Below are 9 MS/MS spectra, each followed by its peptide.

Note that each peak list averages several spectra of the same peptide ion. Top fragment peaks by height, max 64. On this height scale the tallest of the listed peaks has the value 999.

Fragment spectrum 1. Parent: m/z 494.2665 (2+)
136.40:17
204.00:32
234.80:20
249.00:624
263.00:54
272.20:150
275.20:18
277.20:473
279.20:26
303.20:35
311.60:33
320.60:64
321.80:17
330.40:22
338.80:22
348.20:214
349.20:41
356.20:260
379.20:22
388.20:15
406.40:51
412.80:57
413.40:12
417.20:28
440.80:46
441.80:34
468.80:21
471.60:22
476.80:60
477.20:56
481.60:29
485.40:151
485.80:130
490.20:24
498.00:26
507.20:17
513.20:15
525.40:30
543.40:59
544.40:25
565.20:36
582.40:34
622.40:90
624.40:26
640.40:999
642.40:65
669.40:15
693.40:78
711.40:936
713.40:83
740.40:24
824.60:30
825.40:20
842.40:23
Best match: YLAPHSATK
Confidence in the match: almost certain
Could also be: -
Stretches of unproven order: T8-K9
Fragment assignments: {"406.40": "y4", "543.40": "y5", "272.20": "y5(2+)", "640.40": "y6", "711.40": "y7", "356.20": "y7(2+)", "824.60": "y8", "277.20": "b2", "348.20": "b3", "582.40": "b5", "669.40": "b6", "740.40": "b7", "525.40": "y5-H2O", "622.40": "y6-H2O", "693.40": "y7-H2O", "485.40": "p-H2O(2+)", "544.40": "y5 isotope", "825.40": "y8 isotope"}

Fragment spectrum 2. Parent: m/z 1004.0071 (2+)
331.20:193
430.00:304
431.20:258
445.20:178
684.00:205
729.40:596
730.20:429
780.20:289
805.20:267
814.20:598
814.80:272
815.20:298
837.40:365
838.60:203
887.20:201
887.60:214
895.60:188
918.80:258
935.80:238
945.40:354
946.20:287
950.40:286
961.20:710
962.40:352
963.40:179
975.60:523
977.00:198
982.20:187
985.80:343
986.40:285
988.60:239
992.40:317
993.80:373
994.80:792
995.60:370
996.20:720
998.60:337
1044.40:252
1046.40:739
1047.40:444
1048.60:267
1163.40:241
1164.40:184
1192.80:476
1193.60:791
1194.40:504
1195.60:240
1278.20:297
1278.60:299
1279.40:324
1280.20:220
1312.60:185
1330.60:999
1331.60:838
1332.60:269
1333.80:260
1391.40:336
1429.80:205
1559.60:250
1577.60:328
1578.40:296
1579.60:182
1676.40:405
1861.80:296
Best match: YAVDEVHFTTDIADVLAK
Confidence in the match: almost certain
Could also be: -
Stretches of unproven order: Y1-A2, D4-E5, A13-D14, A17-K18
Fragment assignments: {"331.20": "y3", "430.00": "y4", "729.40": "y7", "945.40": "y9", "1046.40": "y10", "1193.60": "y11", "1330.60": "y12", "1429.80": "y13", "837.40": "y15(2+)", "887.20": "y16(2+)", "814.20": "b7", "961.20": "b8", "1163.40": "b10", "1278.60": "b11", "1391.40": "b12", "1577.60": "b14", "1676.40": "b15", "895.60": "b16(2+)", "1312.60": "y12-H2O", "1044.40": "b9-H2O", "1559.60": "b14-H2O", "780.20": "y14(2+) or b14-H2O(2+)", "994.80": "p-H2O(2+)", "1047.40": "y10 isotope", "1164.40": "b10 isotope", "1194.40": "y11 isotope", "1331.60": "y12 isotope", "1578.40": "b14 isotope"}

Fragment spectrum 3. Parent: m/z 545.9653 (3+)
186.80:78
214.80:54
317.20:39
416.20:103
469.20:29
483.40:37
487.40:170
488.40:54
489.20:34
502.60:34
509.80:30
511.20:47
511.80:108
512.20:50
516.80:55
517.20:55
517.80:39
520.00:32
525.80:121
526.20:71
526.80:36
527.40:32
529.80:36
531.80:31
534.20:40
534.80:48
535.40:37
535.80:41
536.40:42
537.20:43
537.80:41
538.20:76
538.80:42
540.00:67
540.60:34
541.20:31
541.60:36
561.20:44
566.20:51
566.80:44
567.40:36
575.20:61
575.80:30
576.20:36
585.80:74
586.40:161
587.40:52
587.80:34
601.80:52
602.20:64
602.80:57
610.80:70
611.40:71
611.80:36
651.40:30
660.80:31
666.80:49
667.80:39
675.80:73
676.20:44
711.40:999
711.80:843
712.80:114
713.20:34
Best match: TLAEQEHQIVAVAAR
Confidence in the match: almost certain
Could also be: -
Stretches of unproven order: T1-L2, A3-I9, A13-R15
Fragment assignments: {"317.20": "y3", "416.20": "y4", "487.40": "y5", "586.40": "y6", "711.40": "y13(2+)", "525.80": "b9(2+)", "488.40": "y5 isotope", "587.40": "y6 isotope"}

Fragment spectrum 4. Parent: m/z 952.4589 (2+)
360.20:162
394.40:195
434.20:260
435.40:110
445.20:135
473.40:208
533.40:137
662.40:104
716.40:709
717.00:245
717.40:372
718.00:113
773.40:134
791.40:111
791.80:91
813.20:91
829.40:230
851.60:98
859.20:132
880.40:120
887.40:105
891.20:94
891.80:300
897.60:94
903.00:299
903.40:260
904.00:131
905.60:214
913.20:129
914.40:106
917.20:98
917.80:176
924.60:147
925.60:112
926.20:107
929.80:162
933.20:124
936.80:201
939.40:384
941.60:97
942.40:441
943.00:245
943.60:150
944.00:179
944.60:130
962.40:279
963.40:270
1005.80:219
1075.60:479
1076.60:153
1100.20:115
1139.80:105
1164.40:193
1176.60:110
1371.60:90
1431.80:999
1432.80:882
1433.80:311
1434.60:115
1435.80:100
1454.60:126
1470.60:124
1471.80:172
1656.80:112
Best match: TEEIPC[Carbamidomethyl]VIGNEEVWTK
Confidence in the match: almost certain
Could also be: -
Organism: Danio rerio
Stretches of unproven order: T1-E3, P5-V7, T15-K16
Fragment assignments: {"434.20": "y3", "533.40": "y4", "662.40": "y5", "791.40": "y6", "905.60": "y7", "962.40": "y8", "1075.60": "y9", "1431.80": "y12", "716.40": "y12(2+)", "360.20": "b3", "473.40": "b4", "829.40": "b7", "942.40": "b8", "1371.60": "b12", "1470.60": "b13", "1656.80": "b14", "887.40": "y7-H2O", "924.60": "b8-H2O", "445.20": "a4", "1076.60": "y9 isotope", "1432.80": "y12 isotope"}

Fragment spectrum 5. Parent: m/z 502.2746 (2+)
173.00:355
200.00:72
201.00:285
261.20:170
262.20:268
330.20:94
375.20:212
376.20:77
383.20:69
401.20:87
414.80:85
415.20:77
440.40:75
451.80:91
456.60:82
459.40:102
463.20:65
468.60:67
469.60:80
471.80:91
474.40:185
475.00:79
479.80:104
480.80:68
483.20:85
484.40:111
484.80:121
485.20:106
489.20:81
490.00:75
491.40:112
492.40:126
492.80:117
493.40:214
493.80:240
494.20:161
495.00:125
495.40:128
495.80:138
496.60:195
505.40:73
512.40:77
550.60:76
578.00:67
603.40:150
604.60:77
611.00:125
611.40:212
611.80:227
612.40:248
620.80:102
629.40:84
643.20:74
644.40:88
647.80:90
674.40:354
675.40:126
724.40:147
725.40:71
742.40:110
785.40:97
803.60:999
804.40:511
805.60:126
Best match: TVEAEVLSR
Confidence in the match: almost certain
Could also be: -
Organism: Danio rerio
Stretches of unproven order: S8-R9
Fragment assignments: {"262.20": "y2", "375.20": "y3", "474.40": "y4", "603.40": "y5", "674.40": "y6", "803.60": "y7", "451.80": "y8(2+)", "201.00": "b2", "330.20": "b3", "401.20": "b4", "629.40": "b6", "742.40": "b7", "383.20": "b4-H2O", "512.40": "b5-H2O", "611.40": "b6-H2O", "724.40": "b7-H2O", "173.00": "a2", "493.40": "p-H2O(2+)", "376.20": "y3 isotope", "604.60": "y5 isotope", "675.40": "y6 isotope", "725.40": "b7-H2O isotope", "804.40": "y7 isotope"}

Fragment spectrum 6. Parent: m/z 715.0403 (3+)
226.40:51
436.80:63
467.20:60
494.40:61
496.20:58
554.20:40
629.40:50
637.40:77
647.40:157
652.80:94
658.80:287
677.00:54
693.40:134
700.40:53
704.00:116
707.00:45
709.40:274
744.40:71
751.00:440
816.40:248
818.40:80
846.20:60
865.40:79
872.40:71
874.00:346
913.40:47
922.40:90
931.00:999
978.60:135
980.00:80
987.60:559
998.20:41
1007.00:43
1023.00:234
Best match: VAINNMDLSVVDKDQSIGPK
Confidence in the match: almost certain
Could also be: -
Stretches of unproven order: I3-N5, L8-V11, Q15-S16, G18-K20
Fragment assignments: {"629.40": "y6", "744.40": "y7", "872.40": "y8", "987.60": "y9", "693.40": "y13(2+)", "751.00": "y14(2+)", "816.40": "y15(2+)", "658.80": "y18(3+)", "1023.00": "y19(2+)", "700.40": "b13(2+)", "865.40": "b16(2+)", "922.40": "b17(2+)", "709.40": "p-H2O(3+)"}

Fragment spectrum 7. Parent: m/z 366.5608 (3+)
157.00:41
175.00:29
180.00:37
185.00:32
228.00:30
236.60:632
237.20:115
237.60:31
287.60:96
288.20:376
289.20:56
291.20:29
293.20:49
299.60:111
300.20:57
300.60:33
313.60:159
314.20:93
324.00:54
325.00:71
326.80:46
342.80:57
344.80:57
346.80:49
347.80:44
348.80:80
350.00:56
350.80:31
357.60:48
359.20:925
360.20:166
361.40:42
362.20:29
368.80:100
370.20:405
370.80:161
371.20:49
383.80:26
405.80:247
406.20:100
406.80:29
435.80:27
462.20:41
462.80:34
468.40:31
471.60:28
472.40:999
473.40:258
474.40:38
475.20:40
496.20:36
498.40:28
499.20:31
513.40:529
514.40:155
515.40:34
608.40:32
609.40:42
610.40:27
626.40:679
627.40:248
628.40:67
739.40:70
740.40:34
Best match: VQVDAILALR
Confidence in the match: almost certain
Could also be: -
Stretches of unproven order: V1-Q2, V3-A5
Fragment assignments: {"175.00": "y1", "288.20": "y2", "359.20": "y3", "472.40": "y4", "236.60": "y4(2+)", "435.80": "y8(2+)", "513.40": "b5", "626.40": "b6", "313.60": "b6(2+)", "739.40": "b7", "370.20": "b7(2+)", "405.80": "b8(2+)", "360.20": "y3 isotope", "473.40": "y4 isotope", "514.40": "b5 isotope", "627.40": "b6 isotope", "740.40": "b7 isotope"}

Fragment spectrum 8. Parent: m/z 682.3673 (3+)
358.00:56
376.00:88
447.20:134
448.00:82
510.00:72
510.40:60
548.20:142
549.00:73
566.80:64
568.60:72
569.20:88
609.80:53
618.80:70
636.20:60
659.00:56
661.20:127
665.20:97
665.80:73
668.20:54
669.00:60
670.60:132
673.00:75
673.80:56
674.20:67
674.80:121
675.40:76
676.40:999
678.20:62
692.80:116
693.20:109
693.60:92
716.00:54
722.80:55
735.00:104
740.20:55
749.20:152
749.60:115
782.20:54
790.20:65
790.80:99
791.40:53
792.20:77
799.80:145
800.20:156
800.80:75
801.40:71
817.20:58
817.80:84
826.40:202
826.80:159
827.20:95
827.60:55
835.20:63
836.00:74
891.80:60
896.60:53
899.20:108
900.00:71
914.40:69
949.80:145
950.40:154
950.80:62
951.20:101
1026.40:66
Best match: VTVNTQGNVLTQEITAQTK
Confidence in the match: highly likely
Could also be: -
Stretches of unproven order: V1-V9, T11-Q12, Q17-T18
Fragment assignments: {"376.00": "y3", "447.20": "y4", "548.20": "y5", "661.20": "y6", "790.20": "y7", "510.40": "y9(2+)", "566.80": "y10(2+)", "1026.40": "b10", "749.20": "b14(2+)", "800.20": "b15(2+)", "950.40": "b18(2+)", "790.80": "b15-H2O(2+)", "826.40": "b16-H2O(2+)", "692.80": "b13(2+) or y13-H2O(2+)", "676.40": "p-H2O(3+)"}

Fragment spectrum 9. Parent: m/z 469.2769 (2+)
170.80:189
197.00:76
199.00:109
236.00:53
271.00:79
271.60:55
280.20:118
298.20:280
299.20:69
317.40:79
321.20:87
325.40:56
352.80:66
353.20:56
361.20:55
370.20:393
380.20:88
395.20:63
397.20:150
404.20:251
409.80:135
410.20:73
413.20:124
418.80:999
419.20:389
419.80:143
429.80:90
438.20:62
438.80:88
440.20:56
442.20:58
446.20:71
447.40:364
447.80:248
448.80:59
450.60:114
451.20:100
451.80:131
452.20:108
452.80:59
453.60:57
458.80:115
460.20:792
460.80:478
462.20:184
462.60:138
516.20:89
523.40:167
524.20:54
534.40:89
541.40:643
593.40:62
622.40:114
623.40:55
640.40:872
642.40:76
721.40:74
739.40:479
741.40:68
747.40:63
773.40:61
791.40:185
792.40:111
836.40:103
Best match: TPVVHSGLK
Confidence in the match: almost certain
Could also be: -
Organism: Danio rerio
Stretches of unproven order: S6-L8
Fragment assignments: {"404.20": "y4", "541.40": "y5", "640.40": "y6", "739.40": "y7", "370.20": "y7(2+)", "836.40": "y8", "418.80": "y8(2+)", "199.00": "b2", "298.20": "b3", "397.20": "b4", "534.40": "b5", "791.40": "b8", "721.40": "y7-H2O", "280.20": "b3-H2O", "516.20": "b5-H2O", "773.40": "b8-H2O", "593.40": "a6", "460.20": "p-H2O(2+)", "792.40": "b8 isotope"}

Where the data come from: The sample was sourced from Danio rerio. The method of fragmentation was CID. MS2 resolution: low (0.5 m/z tolerance).